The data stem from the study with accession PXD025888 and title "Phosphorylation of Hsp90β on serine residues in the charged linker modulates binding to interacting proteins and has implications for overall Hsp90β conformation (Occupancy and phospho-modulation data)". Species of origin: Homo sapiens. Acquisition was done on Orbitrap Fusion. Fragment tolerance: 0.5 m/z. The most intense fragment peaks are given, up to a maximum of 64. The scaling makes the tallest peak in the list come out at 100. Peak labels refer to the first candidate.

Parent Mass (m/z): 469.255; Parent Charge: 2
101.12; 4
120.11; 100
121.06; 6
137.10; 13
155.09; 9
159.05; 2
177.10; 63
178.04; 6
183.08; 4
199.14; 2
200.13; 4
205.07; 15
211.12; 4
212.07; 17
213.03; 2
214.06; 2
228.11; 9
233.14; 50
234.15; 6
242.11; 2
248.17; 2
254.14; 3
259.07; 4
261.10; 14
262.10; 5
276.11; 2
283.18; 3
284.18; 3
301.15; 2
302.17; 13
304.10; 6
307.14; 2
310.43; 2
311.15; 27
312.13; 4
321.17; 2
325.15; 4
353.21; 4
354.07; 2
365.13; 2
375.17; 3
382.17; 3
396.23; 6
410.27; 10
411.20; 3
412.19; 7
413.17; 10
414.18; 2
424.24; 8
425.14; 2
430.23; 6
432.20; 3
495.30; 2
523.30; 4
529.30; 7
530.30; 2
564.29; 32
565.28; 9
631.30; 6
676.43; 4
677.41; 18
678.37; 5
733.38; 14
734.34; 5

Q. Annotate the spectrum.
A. 120.11 is F immonium, 137.10 is y1-H2O, 155.09 is y1, 177.10 is a2, 205.07 is b2, 262.10 is b3, 284.18 is y2-H2O, 302.17 is y2, 412.19 is y3-H2O, 413.17 is y3-NH3, 414.18 is y3-NH3 13C, 430.23 is y3, 529.30 is y4, 530.30 is y4 13C, 676.43 is y5, 733.38 is y6, 734.34 is y6 13C

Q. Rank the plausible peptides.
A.
1) GFGFVQFK(+8) (firm, 99%)

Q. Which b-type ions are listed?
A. b2 and b3.

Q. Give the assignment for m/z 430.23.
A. At m/z 430.23: y3, corresponding to the last 3 residues (QFK), charge 1+.

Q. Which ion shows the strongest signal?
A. The ion at m/z 120.11 is F immonium, corresponding to the immonium ion of phenylalanine.